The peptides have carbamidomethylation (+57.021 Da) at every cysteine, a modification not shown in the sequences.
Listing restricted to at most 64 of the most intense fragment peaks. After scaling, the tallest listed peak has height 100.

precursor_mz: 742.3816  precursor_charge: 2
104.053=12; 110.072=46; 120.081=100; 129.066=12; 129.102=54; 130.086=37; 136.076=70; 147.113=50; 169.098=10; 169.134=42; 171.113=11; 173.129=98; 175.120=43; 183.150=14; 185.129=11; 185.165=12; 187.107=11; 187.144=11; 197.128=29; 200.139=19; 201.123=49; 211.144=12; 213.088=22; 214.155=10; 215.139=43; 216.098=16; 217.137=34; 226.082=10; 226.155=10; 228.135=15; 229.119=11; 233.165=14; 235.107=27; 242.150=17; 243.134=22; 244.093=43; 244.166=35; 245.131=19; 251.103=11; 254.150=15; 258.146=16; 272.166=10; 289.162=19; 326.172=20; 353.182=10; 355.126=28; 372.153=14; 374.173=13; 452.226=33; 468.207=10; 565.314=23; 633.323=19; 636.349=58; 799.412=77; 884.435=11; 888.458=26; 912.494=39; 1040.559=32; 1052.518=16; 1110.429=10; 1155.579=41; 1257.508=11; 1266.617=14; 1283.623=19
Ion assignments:
136.076,immonium Y
173.129,a2
175.120,y1
201.123,b2
289.162,y2
372.153,internal QDQ
452.226,y3
565.314,y4
633.323,y10-H2O++
636.349,y5
799.412,y6
912.494,y7
1040.559,y8
1155.579,y9
1266.617,y10-NH3
Sequences that fit:
  SLQDQLYALYNR - 0.99
PTMs: none
Elemental formula: C66H102N18O21
Calculated monoisotopic mass: 1482.7467 Da
Precursor mass error: +1.3 ppm
Matched intensity: 37%
Bond coverage: 10 of 11
Protein match: Phosphoglucomutase-2 (pgm-2, O45934)
Protein positions: 445-456
Observed mass: 1482.749 Da
Order not fixed by the main ion series: S1-L2

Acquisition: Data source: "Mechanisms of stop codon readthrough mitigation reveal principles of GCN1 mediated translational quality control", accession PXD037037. Species in the dataset: Caenorhabditis elegans and Homo sapiens. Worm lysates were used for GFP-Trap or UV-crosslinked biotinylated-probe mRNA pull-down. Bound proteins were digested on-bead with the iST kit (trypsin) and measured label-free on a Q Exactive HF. The sample was digested using trypsin. Spectra from Q Exactive HF, fragmentation method HCD.